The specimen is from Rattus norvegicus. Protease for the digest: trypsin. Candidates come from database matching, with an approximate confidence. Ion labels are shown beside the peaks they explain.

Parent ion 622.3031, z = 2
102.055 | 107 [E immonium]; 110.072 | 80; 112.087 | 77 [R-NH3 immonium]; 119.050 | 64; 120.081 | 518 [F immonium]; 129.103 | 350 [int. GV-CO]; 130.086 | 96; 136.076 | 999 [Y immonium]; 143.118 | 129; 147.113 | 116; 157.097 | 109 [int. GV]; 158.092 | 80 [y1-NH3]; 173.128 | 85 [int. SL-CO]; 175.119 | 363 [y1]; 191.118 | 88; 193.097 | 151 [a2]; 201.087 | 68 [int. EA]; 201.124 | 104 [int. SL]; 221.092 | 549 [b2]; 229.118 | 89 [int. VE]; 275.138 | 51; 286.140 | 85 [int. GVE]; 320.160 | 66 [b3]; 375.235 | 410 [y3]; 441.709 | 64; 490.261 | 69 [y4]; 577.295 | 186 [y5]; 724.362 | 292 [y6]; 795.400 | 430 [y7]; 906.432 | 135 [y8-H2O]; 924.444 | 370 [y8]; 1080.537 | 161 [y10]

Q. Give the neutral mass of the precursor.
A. It comes to 1242.592 Da, via (m/z − 1.00728) × 2.

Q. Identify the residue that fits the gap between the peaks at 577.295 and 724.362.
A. Taking the difference yields 147.067, in agreement with phenylalanine (F), residue mass 147.068.

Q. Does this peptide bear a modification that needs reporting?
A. No modifications to list.

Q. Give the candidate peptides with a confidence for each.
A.
- YGVEAFSDSLR: 0.99

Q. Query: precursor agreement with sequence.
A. Calc. m/z 622.3013, error +2.9 ppm.

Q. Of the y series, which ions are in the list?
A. y1, y3, y4, y5, y6, y7, y8 and y10.